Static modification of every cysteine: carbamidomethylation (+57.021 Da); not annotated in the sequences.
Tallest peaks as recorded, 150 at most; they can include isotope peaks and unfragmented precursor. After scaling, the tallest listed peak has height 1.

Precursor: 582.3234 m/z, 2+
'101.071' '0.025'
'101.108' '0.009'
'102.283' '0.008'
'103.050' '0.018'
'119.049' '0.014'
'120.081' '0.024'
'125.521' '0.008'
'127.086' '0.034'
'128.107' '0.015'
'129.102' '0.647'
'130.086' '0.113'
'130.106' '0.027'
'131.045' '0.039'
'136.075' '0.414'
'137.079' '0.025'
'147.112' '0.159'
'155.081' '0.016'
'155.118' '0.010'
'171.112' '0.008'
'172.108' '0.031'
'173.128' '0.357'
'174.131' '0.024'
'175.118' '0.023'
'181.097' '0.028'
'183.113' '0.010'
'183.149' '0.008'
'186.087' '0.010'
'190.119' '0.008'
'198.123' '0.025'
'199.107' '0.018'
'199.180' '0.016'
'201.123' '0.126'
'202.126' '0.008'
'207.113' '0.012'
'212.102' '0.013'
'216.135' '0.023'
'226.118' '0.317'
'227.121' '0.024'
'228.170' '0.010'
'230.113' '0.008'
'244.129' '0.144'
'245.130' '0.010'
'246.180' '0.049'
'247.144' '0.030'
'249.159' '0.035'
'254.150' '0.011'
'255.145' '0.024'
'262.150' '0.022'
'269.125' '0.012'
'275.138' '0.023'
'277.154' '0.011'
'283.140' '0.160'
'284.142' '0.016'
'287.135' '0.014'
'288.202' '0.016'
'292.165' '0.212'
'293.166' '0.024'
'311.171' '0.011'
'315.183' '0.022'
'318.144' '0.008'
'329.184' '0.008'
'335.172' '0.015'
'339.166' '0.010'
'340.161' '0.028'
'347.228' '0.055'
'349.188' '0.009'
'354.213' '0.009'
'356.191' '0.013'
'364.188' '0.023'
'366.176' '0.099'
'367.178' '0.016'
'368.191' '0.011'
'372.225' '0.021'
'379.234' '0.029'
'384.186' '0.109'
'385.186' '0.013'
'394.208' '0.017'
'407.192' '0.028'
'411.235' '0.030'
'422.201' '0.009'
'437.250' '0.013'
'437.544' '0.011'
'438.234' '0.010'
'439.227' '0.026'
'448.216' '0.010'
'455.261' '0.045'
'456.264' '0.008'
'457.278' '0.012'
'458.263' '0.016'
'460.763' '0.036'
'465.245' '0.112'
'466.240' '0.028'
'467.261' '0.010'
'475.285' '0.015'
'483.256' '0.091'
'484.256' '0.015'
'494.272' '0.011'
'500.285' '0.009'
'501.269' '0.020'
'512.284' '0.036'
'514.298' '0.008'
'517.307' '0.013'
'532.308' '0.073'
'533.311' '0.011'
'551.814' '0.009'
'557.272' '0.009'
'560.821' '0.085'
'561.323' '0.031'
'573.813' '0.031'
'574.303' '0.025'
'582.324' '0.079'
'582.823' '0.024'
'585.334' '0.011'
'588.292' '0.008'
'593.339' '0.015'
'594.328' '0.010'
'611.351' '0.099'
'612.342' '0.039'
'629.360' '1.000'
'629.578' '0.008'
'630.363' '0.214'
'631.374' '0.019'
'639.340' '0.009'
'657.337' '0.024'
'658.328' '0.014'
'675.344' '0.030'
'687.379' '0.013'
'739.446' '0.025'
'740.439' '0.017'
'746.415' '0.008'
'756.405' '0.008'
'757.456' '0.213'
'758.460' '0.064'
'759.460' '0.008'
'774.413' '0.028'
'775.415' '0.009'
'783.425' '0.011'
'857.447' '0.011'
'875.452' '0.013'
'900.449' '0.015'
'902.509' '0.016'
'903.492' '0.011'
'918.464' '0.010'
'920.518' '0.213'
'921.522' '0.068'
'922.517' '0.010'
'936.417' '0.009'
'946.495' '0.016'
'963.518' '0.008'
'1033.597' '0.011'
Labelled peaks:
101.071  immonium Q
101.108  immonium K
103.050  a1
127.086  internal-PG-CO
129.102  y1-H2O
130.086  y1-NH3
130.106  y1-H2O+i
131.045  b1
136.075  immonium Y
137.079  immonium Y+i
147.112  y1
155.081  internal-PG
173.128  internal-TV-CO
174.131  internal-TV-CO+i
183.113  internal-TV-H2O
186.087  internal-GQ
201.123  internal-TV
202.126  internal-TV+i
212.102  internal-QT-H2O
216.135  a2
226.118  b2-H2O
227.121  b2-H2O+i
228.170  y2-H2O
230.113  internal-QT
244.129  b2
245.130  b2+i
246.180  y2
249.159  internal-IY-CO
269.125  internal-GQT-H2O
277.154  internal-IY
283.140  internal-PGQ
284.142  internal-PGQ+i
287.135  internal-GQT
292.165  internal-YK
293.166  internal-YK+i
311.171  internal-QTV-H2O
315.183  y6²⁺
329.184  internal-QTV
347.228  y3
379.234  y7²⁺
384.186  internal-PGQT
385.186  internal-PGQT+i
407.192  b3
411.235  internal-KPGQ
457.278  y4-H2O
458.263  y4-NH3
460.763  y8²⁺
475.285  y4
483.256  internal-PGQTV
484.256  internal-PGQTV+i
514.298  y5-H2O
517.307  y9²⁺
532.308  y5
533.311  y5+i
573.813  precursor-NH3²⁺
582.324  precursor²⁺
582.823  precursor²⁺+i
611.351  y6-H2O
629.360  y6
630.363  y6+i
739.446  y7-H2O
757.456  y7
758.460  y7+i
759.460  y7+2i
900.449  b8-H2O
902.509  y8-H2O
903.492  y8-NH3
918.464  b8
920.518  y8
921.522  y8+i
922.517  y8+2i
1033.597  y9
Peptide call: [Carbamyl]-SIYKPGQTVK (prob. 90%)
PTMs: carbamylation on the N-terminus | Theoretical neutral mass: 1162.6346 Da | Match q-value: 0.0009 | Protein match: Alpha-2-macroglobulin (A2M, P01023) | Species: Homo sapiens | Observed mass: 1162.632 Da | Stretches of unproven order: none

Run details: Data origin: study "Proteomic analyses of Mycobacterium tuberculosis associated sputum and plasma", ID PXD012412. The study's record names Mycobacterium tuberculosis and Homo sapiens. Protease used: trypsin. The peptide ions were fragmented by HCD; the mass spectrometer was Q Exactive.